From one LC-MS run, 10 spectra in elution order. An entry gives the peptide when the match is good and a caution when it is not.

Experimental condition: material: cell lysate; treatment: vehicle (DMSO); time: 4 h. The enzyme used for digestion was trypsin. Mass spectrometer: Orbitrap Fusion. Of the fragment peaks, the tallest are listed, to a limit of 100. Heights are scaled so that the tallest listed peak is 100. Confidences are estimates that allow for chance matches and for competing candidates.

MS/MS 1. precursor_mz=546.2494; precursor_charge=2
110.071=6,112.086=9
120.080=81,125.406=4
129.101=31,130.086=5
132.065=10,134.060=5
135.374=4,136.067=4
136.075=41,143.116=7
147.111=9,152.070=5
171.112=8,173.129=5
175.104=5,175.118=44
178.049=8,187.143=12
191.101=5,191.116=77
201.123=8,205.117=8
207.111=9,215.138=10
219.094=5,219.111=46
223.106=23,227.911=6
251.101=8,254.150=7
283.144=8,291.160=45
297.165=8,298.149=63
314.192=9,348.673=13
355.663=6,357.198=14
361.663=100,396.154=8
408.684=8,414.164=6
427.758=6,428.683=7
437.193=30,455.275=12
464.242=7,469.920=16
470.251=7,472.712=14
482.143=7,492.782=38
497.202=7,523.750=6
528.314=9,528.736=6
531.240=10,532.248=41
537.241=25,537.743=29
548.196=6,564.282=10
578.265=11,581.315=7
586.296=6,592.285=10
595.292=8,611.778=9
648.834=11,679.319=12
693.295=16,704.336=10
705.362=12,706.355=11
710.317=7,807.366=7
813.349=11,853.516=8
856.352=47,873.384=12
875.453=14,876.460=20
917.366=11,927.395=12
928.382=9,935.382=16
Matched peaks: none made
Leading candidate: unidentified

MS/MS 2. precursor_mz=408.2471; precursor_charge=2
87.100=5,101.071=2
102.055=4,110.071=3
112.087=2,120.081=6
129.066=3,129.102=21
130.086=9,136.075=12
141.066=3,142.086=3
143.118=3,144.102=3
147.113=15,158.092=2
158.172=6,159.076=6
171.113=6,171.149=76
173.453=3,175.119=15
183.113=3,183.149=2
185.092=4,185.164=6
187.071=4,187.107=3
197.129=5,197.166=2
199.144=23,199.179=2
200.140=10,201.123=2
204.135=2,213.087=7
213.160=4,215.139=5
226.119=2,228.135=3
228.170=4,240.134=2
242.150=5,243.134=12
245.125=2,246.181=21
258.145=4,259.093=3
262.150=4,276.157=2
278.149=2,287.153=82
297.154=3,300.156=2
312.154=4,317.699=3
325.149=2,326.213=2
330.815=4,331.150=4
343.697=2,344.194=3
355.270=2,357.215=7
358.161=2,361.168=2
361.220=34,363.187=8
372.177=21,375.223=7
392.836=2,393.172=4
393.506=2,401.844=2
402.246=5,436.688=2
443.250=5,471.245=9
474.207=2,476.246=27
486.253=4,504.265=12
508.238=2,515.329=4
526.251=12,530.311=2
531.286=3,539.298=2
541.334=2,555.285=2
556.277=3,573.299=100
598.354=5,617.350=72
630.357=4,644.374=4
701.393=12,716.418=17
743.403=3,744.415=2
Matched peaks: 102.055 (immonium E) | 129.102 (y1-H2O) | 130.086 (y1-NH3) | 147.113 (y1) | 171.149 (a2) | 199.144 (b2) | 228.170 (y2-H2O) | 246.181 (y2) | 357.215 (y3-H2O) | 358.161 (int EEV) | 372.177 (int LEE) | 375.223 (y3) | 471.245 (int VLEE) | 486.253 (y4-H2O) | 504.265 (y4) | 617.350 (y5) | 716.418 (y6)
Leading candidate: VVLEEVK
Reliability: confident, 98%
Competing matches: -
Likely co-fragmented peptide: AGLPDVSR, 2+, precursor 407.72. Ions: 129.066 (b2) | 175.119 (y1) | 242.150 (b3) | 262.150 (y2) | 361.220 (y3) | 476.246 (y4) | 573.299 (y5) | 743.403 (y7)

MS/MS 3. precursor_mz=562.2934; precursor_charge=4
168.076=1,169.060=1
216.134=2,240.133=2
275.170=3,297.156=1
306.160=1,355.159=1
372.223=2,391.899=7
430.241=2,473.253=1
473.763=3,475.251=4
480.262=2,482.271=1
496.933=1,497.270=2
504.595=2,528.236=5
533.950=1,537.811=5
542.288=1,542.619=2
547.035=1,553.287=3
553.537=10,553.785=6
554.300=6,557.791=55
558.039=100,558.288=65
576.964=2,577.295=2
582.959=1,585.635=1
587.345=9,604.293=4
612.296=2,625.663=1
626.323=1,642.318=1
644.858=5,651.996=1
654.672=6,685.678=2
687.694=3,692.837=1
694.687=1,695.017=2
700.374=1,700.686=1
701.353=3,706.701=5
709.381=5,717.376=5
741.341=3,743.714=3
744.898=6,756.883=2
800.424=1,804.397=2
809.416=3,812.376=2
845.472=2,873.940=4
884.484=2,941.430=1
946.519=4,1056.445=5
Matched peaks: none made
Leading candidate: not identified

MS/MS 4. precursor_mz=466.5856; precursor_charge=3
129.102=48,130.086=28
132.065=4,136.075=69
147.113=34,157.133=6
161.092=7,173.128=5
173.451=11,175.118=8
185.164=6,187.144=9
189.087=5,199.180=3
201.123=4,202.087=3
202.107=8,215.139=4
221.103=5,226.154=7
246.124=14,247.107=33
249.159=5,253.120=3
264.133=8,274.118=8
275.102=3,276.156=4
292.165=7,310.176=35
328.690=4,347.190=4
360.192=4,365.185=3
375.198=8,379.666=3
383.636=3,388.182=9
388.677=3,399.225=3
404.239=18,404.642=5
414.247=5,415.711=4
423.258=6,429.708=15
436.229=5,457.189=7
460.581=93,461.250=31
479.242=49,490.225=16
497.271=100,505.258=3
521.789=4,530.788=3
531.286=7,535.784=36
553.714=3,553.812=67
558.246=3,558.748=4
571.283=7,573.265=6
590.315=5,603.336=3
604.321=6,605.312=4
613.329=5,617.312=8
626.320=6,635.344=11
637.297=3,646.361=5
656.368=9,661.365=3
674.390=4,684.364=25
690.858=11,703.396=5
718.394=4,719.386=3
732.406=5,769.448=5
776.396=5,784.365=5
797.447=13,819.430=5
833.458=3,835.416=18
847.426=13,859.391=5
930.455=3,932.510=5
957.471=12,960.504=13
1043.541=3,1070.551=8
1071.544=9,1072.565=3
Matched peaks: 129.102 (y1-H2O) | 130.086 (y1-NH3) | 136.075 (immonium Y) | 147.113 (y1) | 264.133 (a2) | 274.118 (b2-H2O) | 275.102 (b2-NH3) | 292.165 (y2-H2O) | 310.176 (y2) | 365.185 (b6-H2O++) | 388.182 (b3-NH3) | 404.239 (y6++) | 423.258 (y3) | 429.708 (b7-H2O++) | 460.581 (p-H2O+++) | 479.242 (b8-H2O++) | 497.271 (y8++) | 535.784 (b9-H2O++) | 553.812 (y9++) | 573.265 (b5-H2O) | 617.312 (b10-H2O++) | 626.320 (b10++) | 635.344 (y10++) | 859.391 (b7-NH3) | 957.471 (b8-H2O) | 1070.551 (b9-H2O) | 1071.544 (b9-NH3)
Leading candidate: QYLADREVIYK
Reliability: confident, 98%
Competing matches: -

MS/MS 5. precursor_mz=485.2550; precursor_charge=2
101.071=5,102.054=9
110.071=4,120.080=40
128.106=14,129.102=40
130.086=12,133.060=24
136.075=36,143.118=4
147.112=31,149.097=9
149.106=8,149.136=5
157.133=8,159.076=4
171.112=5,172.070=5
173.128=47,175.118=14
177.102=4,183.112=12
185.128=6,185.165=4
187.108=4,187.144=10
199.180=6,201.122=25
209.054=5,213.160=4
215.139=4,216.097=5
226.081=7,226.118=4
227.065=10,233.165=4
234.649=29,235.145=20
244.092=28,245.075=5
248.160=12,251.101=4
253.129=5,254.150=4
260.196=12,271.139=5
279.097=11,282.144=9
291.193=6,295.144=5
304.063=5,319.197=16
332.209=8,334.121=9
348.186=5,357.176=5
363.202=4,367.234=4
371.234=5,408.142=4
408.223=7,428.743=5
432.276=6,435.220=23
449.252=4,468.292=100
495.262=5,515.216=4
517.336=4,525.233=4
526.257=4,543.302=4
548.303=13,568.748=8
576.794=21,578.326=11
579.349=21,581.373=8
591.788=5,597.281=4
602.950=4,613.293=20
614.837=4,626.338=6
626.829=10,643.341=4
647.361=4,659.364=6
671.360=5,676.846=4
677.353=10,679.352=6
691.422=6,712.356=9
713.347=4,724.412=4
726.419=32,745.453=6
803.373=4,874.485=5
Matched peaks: 101.071 (immonium Q) | 120.080 (immonium F) | 129.102 (y1-H2O) | 130.086 (y1-NH3) | 147.112 (y1) | 216.097 (a2) | 226.081 (b2-H2O) | 227.065 (b2-NH3) | 244.092 (b2) | 248.160 (y2) | 319.197 (y3) | 432.276 (y4) | 579.349 (y5) | 726.419 (y6)
Leading candidate: DQFFLATK
Reliability: probable, 95%
Competing matches: -

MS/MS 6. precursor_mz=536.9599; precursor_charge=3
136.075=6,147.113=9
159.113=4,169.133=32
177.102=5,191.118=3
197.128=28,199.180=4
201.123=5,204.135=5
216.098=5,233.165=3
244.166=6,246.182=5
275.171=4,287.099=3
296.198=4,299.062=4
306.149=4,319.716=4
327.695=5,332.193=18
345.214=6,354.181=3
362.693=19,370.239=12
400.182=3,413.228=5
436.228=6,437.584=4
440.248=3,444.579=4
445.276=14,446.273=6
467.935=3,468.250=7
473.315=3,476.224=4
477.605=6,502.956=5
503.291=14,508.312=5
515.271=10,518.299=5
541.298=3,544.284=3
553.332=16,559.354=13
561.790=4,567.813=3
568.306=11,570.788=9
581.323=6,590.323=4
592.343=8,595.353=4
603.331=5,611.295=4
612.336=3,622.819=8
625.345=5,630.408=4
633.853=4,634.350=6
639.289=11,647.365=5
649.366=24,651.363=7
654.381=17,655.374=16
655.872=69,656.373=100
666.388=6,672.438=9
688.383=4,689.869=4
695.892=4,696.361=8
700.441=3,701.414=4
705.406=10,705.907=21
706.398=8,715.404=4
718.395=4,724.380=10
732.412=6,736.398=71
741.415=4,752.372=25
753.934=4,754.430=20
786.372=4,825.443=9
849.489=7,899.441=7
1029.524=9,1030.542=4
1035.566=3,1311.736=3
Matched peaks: 147.113 (y1) | 204.135 (y2) | 275.171 (y3) | 332.193 (y4) | 445.276 (y5) | 592.343 (y6) | 649.366 (y7) | 701.414 (y14-H2O++) | 736.398 (y8) | 849.489 (y9)
Leading candidate: [+42.0106]-M[+15.9949]TKIDIISGFLGAGK
Reliability: probable, 95%
Competing matches: -

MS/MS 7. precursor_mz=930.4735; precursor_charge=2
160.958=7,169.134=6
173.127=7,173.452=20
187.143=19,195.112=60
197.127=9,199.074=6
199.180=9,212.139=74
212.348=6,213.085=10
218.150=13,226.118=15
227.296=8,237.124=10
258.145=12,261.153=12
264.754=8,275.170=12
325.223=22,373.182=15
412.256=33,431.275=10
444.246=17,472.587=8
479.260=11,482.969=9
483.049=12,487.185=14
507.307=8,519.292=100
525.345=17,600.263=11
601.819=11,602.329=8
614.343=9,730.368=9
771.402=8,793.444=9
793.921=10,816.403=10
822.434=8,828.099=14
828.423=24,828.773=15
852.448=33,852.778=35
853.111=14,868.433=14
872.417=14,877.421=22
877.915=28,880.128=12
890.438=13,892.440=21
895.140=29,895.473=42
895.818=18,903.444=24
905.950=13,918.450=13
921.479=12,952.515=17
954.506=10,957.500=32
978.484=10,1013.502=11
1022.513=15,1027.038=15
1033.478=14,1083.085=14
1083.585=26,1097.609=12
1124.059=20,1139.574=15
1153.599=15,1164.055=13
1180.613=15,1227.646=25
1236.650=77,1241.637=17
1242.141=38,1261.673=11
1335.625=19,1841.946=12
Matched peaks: 218.150 (y2) | 412.256 (y4) | 487.185 (b4) | 525.345 (y5) | 600.263 (b5) | 921.479 (p-H2O++) | 1097.609 (y10) | 1335.625 (b11)
Leading candidate: [-17.0265]-QYPDIYTKIDDLPPAK
Reliability: possible, 40%
Competing matches: -

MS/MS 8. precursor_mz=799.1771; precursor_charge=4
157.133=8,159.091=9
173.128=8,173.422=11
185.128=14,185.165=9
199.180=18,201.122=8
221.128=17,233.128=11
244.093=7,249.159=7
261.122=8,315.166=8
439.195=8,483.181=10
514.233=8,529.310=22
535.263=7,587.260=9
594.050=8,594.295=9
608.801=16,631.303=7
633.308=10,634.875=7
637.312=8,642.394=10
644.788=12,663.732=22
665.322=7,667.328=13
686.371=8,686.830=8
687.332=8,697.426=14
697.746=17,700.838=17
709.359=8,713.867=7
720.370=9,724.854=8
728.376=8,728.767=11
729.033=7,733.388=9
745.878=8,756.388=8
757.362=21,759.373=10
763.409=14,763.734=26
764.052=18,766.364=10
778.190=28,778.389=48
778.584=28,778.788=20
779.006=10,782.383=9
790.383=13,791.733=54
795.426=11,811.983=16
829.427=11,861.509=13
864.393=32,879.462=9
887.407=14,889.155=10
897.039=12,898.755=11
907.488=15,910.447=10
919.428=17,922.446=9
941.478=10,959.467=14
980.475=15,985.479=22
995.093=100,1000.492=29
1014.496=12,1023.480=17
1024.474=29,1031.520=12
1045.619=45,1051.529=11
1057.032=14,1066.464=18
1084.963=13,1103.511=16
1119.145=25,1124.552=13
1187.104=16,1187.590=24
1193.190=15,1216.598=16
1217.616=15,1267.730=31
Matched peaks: 514.233 (b7-H2O) | 529.310 (y5) | 642.394 (y6) | 663.732 (y19+++) | 697.426 (y20+++) | 811.983 (y15++) | 861.509 (y16++) | 897.039 (y17++) | 995.093 (y19++) | 1045.619 (y20++) | 1119.145 (y21++) | 1267.730 (y12)
Leading candidate: ATSGSAGYDFFTPVAVNLKPGETLKIPTGVR
Reliability: probable, 90%
Competing matches: -

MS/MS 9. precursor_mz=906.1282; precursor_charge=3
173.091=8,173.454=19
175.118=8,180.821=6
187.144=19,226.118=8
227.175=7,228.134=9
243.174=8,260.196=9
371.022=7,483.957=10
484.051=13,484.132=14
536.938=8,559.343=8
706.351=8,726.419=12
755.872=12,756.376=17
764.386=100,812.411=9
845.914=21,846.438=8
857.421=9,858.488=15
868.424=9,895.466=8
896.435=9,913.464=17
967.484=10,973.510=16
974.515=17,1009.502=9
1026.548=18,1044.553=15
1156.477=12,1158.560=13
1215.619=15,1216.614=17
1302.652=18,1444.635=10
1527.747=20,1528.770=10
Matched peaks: none made
Leading candidate: no confident match

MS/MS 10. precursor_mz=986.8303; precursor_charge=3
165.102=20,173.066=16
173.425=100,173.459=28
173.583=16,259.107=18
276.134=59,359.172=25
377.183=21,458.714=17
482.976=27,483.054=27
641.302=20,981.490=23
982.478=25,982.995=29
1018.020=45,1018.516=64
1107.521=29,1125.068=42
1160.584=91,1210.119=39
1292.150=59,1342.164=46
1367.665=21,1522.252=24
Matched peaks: 259.107 (b2-NH3) | 276.134 (b2) | 359.172 (b3-H2O) | 377.183 (b3) | 1018.020 (y19++) | 1018.516 (y19++ isotope) | 1125.068 (y21++) | 1160.584 (y22++) | 1210.119 (y23++) | 1342.164 (b25++)
Leading candidate: FQTYVADVAAQALNTSAKDLDAFLEEK
Reliability: probable, 90%
Competing matches: -